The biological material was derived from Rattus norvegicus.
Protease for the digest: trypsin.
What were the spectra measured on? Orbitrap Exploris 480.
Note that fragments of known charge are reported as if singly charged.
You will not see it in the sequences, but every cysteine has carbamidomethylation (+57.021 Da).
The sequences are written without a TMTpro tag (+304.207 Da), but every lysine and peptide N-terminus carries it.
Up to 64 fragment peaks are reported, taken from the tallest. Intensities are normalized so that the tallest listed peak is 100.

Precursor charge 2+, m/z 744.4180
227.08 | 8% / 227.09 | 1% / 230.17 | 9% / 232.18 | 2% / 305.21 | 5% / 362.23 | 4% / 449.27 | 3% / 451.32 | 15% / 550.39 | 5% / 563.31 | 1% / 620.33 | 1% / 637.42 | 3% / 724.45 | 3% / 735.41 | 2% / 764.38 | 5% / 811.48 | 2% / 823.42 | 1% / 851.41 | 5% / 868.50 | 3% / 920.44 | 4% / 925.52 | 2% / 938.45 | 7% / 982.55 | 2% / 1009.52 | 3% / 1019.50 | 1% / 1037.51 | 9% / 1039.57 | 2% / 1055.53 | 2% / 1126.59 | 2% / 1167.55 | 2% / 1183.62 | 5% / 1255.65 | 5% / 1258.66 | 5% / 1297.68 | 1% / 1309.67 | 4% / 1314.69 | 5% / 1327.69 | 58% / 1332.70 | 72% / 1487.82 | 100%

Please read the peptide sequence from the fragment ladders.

Given a precursor m/z of 744.4180 and a charge of 2+, the neutral mass equals 1486.821 Da.

y ladder as read from the C-terminus, with water plus a proton (19.018) as the base:
y1 451.32: +432.30 = K(+304.21)
y2 550.39: +99.07 = V
y3 637.42: +87.03 = S
y4 724.45: +87.03 = S
y5 811.48: +87.03 = S
y6 868.50: +57.02 = G
y7 925.52: +57.02 = G
y8 982.55: +57.03 = G
y9 1039.57: +57.02 = G
y10 1126.59: +87.02 = S
Delta mass, final y ion to intact peptide (MH+): 361.24 = G with the terminal +304.21

The b ladder begins at 1.007 (a proton) and is read from the N-terminus:
b1 362.23: +361.22 = G with the terminal +304.21
b2 449.27: +87.04 = S
b? 563.31: +114.04 = a mass that would fit N, or G + G
b? 620.33: +57.02 = G
b? 764.38: +144.05 = a gap, perhaps G + S
b? 851.41: +87.03 = S
b? 938.45: +87.04 = S
b? 1037.51: +99.06 = V
Subtract the last b ion from the whole peptide (MH+, less water): 432.31 = K(+304.21)

The assignment is GSGGGGSSSVK, and calculation gives its mass as 1486.824 Da.

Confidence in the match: high, 99%
Fragment matches: 305.21: intact tag, 362.23: b(1)+, 449.27: b(2)+, 451.32: y(1)+, 550.39: y(2)+, 563.31: b(4)+, 620.33: b(5)+, 637.42: y(3)+, 724.45: y(4)+, 735.41: precursor-H2O++, 764.38: b(7)+, 811.48: y(5)+, 823.42: a(8)+, 851.41: b(8)+, 868.50: y(6)+, 920.44: b(9)-H2O+, 925.52: y(7)+, 938.45: b(9)+, 982.55: y(8)+, 1009.52: a(10)+, 1019.50: b(10)-H2O+, 1037.51: b(10)+, 1039.57: y(9)+, 1126.59: y(10)+, 1487.82: precursor+